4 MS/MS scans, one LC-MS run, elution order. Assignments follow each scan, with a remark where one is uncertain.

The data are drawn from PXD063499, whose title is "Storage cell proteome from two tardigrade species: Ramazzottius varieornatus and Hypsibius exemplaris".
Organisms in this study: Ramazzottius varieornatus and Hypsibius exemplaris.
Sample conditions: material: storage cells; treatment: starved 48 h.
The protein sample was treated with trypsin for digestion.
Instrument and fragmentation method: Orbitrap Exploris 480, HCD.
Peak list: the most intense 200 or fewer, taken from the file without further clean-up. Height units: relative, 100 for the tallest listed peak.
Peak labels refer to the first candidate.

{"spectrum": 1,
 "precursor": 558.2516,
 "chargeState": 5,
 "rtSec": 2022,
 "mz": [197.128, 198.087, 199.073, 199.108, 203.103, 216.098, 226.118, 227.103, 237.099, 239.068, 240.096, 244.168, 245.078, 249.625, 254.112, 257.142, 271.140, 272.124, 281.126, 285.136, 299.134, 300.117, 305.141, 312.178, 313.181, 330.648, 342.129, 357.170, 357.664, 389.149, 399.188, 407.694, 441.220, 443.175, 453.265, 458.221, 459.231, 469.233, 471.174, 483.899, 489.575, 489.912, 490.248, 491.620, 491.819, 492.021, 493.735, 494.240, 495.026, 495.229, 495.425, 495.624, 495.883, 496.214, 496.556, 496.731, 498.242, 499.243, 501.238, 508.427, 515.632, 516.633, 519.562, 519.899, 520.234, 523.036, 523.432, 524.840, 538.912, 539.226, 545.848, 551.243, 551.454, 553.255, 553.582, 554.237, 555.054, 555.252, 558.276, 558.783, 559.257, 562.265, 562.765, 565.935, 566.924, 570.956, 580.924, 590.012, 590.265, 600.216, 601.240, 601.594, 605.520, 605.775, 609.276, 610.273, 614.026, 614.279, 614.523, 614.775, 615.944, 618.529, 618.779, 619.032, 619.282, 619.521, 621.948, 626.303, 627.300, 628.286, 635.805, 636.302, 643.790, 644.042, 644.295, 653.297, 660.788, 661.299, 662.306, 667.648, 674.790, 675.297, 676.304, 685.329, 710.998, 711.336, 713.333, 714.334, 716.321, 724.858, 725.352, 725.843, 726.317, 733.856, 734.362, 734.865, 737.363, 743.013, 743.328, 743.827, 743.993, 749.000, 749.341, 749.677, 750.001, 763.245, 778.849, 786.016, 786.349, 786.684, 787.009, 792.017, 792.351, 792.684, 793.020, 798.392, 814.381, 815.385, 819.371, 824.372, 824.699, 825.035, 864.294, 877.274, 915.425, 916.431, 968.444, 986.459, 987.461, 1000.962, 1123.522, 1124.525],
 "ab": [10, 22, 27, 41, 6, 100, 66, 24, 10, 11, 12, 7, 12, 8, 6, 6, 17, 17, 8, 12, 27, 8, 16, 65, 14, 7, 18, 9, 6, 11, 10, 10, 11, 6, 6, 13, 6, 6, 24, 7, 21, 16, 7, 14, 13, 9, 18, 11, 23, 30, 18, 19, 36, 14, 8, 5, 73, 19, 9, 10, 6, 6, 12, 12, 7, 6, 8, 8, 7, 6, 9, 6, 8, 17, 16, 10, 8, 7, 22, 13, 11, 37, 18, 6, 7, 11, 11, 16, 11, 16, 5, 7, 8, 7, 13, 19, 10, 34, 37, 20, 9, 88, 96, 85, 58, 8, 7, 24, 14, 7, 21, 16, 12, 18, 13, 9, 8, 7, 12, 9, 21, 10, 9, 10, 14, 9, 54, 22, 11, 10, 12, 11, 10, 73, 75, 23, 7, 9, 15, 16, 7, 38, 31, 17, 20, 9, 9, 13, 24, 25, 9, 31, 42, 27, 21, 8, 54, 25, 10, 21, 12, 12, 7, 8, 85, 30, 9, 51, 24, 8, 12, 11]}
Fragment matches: y2 +HR at 312.178 | y3 +E at 441.220 | y4 +G at 498.242 | y4++ at 249.625 | y5 +Q at 626.303 | y6 +S at 713.333 | y6++ at 357.170 | y7 +T at 814.381 | y7++ at 407.694 | y8 +T at 915.425 | y8++ at 458.221 | y9 +A at 986.459 | y9++ at 493.735 | y10 +H at 1123.522 | y10++ at 562.265 | y11++ +F at 635.805 | y12++ +V at 685.329 | y13++ +P at 733.856 | y13+++ at 489.575 | y17++ at 1000.962 | y17+++ at 667.648 | y19+++ +DE at 749.000 | y20+++ +E at 792.017 | y21+++ +P at 824.372 | y21^5 at 495.026 | b2 +NT at 216.098 | y5-NH3 at 609.276 | y5-NH3++ at 305.141 | y9-H2O at 968.444 | y10-H2O++ at 553.255 | y13-H2O++ at 724.858 | y13-NH3++ at 725.352 | b2-H2O at 198.087 | b2-NH3 at 199.073 | b3-H2O at 299.134 | b3-NH3 at 300.117 | internal-PV at 197.128 | internal-TP at 199.108 | internal-TT at 203.103 | internal-PE at 227.103 | internal-ED at 245.078 | internal-FH-CO at 257.142 | internal-FH at 285.136 | internal-PED at 342.129 | internal-TPED at 443.175 | internal-PEDE at 471.174 | internal-PEDEE at 600.216 | internal-PEDEEM[Dioxidation] at 763.245 | y2 iso1 at 313.181 | y13+++ iso1 at 489.912 | y13+++ iso2 at 490.248 | y9++ iso1 at 494.240 | y21^5 iso1 at 495.229 | y4 iso1 at 499.243 | y10++ iso1 at 562.765 | y11++ iso1 at 636.302 | y6 iso1 at 714.334 | y13++ iso1 at 734.362 | y13++ iso2 at 734.865 | y19+++ iso1 at 749.341 | y19+++ iso2 at 749.677 | y20+++ iso1 at 792.351 | y20+++ iso2 at 792.684 | y20+++ iso3 at 793.020 | y7 iso1 at 815.385 | y21+++ iso1 at 824.699 | y21+++ iso2 at 825.035 | y8 iso1 at 916.431 | y9 iso1 at 987.461 | y10 iso1 at 1124.525
Potential peptides:
1) NTTPEDEEM[Dioxidation]NKPVFHATTSQGEHR - moderate

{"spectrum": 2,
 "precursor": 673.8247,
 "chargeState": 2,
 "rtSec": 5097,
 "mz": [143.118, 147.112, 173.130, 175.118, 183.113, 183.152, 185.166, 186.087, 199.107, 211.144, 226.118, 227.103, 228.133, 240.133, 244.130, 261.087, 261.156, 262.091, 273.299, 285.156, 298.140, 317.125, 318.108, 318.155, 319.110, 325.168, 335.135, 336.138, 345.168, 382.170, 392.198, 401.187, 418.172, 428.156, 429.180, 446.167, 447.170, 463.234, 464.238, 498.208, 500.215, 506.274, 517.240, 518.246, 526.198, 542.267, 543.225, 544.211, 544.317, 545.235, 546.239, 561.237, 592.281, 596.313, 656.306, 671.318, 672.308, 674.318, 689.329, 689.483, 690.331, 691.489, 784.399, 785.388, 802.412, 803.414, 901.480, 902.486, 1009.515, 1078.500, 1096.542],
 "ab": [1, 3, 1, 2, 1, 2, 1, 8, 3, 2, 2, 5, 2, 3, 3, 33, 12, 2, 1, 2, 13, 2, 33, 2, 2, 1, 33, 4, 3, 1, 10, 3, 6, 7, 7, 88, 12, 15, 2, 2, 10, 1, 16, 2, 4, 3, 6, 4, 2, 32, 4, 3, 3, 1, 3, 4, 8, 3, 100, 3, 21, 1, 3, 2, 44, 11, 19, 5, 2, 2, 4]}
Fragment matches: y1 +K at 147.112 | y2 +N at 261.156 | y3 +M at 392.198 | y4 +A at 463.234 | y5 +E at 592.281 | y6 +P at 689.329 | y6++ at 345.168 | y7 +L at 802.412 | y8 +V at 901.480 | b3 +YNG at 335.135 | b4 +Q[Ammonia-loss] at 446.167 | b5 +V at 545.235 | y2-NH3 at 244.130 | y6-H2O at 671.318 | y7-H2O at 784.399 | y7-NH3 at 785.388 | b2-NH3 at 261.087 | b3-H2O at 317.125 | b3-NH3 at 318.108 | b4-H2O at 428.156 | a4 at 418.172 | a5 at 517.240 | internal-PE-CO at 199.107 | internal-LP at 211.144 | internal-PE at 227.103 | internal-PEA at 298.140 | internal-NGQ[Ammonia-loss]V at 382.170 | internal-PEAM at 429.180 | internal-PEAMN at 543.225 | b2-NH3 iso1 at 262.091 | b3-NH3 iso1 at 319.110 | b3 iso1 at 336.138 | b4 iso1 at 447.170 | y4 iso1 at 464.238 | a5 iso1 at 518.246 | b5 iso1 at 546.239 | y6 iso1 at 690.331 | y7 iso1 at 803.414 | y8 iso1 at 902.486
Potential peptides:
1) YNGQ[Ammonia-loss]VLPEAMNK - low
2) YN[Ammonia-loss]GQVLPEAMNK - very low
The peaks do not settle the modification site.

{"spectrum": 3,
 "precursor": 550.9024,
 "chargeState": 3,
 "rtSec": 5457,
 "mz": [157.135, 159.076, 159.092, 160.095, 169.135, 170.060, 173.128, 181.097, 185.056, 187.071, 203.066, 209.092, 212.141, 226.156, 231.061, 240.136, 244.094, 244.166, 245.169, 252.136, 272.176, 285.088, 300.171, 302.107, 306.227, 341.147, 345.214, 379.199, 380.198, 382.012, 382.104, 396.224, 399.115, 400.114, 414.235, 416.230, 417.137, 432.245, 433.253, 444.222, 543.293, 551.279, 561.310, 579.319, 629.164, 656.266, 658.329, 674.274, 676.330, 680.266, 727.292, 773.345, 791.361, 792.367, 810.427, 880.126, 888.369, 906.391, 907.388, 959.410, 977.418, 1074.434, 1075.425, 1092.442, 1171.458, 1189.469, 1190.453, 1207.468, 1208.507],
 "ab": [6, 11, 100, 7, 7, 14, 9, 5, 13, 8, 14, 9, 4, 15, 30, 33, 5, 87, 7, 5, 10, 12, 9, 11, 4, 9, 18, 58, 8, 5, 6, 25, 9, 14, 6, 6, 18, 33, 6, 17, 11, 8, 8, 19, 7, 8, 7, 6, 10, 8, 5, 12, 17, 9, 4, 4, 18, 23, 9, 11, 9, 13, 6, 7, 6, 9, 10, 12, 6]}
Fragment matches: y2 +PK at 244.166 | y3 +T at 345.214 | y4 +S at 432.245 | y5 +F at 579.319 | y6 +D[Dehydrated] at 676.330 | y7 +D at 791.361 | y8 +D at 906.391 | y9 +A at 977.418 | y10 +D at 1092.442 | y11 +D at 1207.468 | b4 at 444.222 | b6 +DD at 674.274 | y2-H2O at 226.156 | y4-H2O at 414.235 | y5-H2O at 561.310 | y6-H2O at 658.329 | y7-H2O at 773.345 | y8-H2O at 888.369 | y9-H2O at 959.410 | y10-H2O at 1074.434 | y11-H2O at 1189.469 | y11-NH3 at 1190.453 | b3-H2O at 240.136 | b6-H2O at 656.266 | b7-H2O at 727.292 | a4 at 416.230 | internal-DA-CO at 159.076 | internal-DA at 187.071 | internal-DD-CO at 203.066 | internal-DD at 231.061 | internal-IW-CO at 272.176 | internal-IW at 300.171 | internal-ADDD[Dehydrated] at 399.115 | internal-WDD at 417.137 | imm W at 159.092 | imm W iso1 at 160.095 | y2 iso1 at 245.169 | y4 iso1 at 433.253 | y7 iso1 at 792.367 | y8 iso1 at 907.388
Potential peptides:
1) GSIWDDADDD[Dehydrated]FSTPK - low
2) GSIWDDADDDFS[Dehydrated]TPK - very low
3) GSIWDDADD[Dehydrated]DFSTPK - very low
The peaks do not settle the modification site.
Organism: Ramazzottius varieornatus

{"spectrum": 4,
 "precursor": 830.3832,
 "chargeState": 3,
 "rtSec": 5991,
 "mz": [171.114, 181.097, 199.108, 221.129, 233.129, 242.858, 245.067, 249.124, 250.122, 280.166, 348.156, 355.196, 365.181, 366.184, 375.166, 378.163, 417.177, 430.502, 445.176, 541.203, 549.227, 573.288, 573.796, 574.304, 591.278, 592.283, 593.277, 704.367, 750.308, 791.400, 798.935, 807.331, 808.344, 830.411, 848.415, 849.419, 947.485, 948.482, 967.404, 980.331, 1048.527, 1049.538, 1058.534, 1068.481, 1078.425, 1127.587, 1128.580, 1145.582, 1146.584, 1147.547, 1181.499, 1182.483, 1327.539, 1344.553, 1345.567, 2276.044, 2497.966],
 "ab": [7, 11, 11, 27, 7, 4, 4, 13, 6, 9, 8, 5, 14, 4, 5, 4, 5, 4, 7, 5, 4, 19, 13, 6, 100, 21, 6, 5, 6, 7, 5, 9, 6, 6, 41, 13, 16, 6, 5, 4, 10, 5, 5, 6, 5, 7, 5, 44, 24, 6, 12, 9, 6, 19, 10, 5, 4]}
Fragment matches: y2 +W[Dioxidation]K at 365.181 | y4 +PE at 591.278 | y5 +I at 704.367 | y6 +S at 791.400 | y7 +G at 848.415 | y8 +V at 947.485 | y9 +T at 1048.527 | y10 +P at 1145.582 | y10++ at 573.288 | b2 +TF at 249.124 | b3 +E at 378.163 | b7 at 750.308 | b8 +G at 807.331 | b11 +PYN at 1181.499 | b12 +Y at 1344.553 | y2-NH3 at 348.156 | y10-H2O at 1127.587 | b4-H2O at 417.177 | b12-NH3 at 1327.539 | a2 at 221.129 | internal-PT-CO at 171.114 | internal-PT-H2O at 181.097 | internal-PT at 199.108 | internal-PTVG at 355.196 | internal-PYN at 375.166 | y2 iso1 at 366.184 | y4 iso1 at 592.283 | y7 iso1 at 849.419 | y8 iso1 at 948.482 | y9 iso1 at 1049.538 | y10 iso1 at 1146.584 | b12 iso1 at 1345.567
Potential peptides:
1) TFEGPM[Oxidation]AGPYNYPTVGSIPEW[Dioxidation]K - high
Mods: oxidation on M6 and dioxidation on W21
Organism: Ramazzottius varieornatus
Order not shown by the fragments: T1-F2, G4-A7, P9-N11, P19-E20, W21-K22